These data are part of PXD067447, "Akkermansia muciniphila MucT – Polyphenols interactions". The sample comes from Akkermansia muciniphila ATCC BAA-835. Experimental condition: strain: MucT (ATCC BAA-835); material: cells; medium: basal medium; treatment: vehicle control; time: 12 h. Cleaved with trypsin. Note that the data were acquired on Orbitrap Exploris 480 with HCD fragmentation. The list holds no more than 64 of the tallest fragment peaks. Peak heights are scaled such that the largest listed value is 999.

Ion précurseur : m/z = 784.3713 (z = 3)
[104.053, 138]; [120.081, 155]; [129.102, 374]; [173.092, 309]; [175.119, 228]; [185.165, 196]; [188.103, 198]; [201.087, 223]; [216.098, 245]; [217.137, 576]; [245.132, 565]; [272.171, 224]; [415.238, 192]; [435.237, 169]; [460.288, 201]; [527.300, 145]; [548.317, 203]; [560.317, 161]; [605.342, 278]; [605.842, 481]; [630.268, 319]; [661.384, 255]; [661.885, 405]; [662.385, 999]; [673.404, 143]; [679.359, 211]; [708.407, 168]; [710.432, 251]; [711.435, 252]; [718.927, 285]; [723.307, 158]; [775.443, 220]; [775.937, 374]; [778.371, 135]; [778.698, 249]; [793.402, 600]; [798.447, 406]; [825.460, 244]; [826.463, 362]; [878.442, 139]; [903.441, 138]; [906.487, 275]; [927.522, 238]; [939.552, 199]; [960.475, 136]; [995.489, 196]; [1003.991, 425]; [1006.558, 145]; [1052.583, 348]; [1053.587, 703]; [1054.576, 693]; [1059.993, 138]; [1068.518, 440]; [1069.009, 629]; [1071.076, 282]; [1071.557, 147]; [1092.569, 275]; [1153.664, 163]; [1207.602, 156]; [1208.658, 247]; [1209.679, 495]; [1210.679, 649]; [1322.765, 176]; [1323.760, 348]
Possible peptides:
  NTESNGRFHTDWLNMIYPR (confidence 99%)
Modifications: none
Monoisotopic mass: 2350.0913 Da
Share of listed intensity explained: 28%
Cleavages seen: 13 of 18
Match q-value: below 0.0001
Organism: Akkermansia muciniphila
Order not fixed by the main ion series: N1-T2, G6-T10
Interpreted peaks: Imm-M = 104.053 | Imm-F = 120.081 | y1 = 175.119 | a2 = 188.103 | b2 = 216.098 | y2 = 272.171 | y3 = 435.237 | y4 = 548.317 | b11++ = 630.268 | y5 = 679.359 | b12++ = 723.307 | precursor-H2O+++ = 778.371 | precursor-NH3+++ = 778.698 | y6 = 793.402 | y14++ = 903.441 | y7 = 906.487 | y15++ = 960.475 | y16-NH3++ = 995.489 | y16++ = 1003.991 | y17-NH3++ = 1059.993 | y17++ = 1068.518 | y8 = 1092.569 | y9 = 1207.602
Probable second peptide in the scan: MLLGVNIDHIATLR, 2+, precursor 783.45. Ions: b2 = 245.132 | b4 = 415.238 | y4 = 460.288 | y6 = 710.432 | y7 = 825.460 | y9 = 1052.583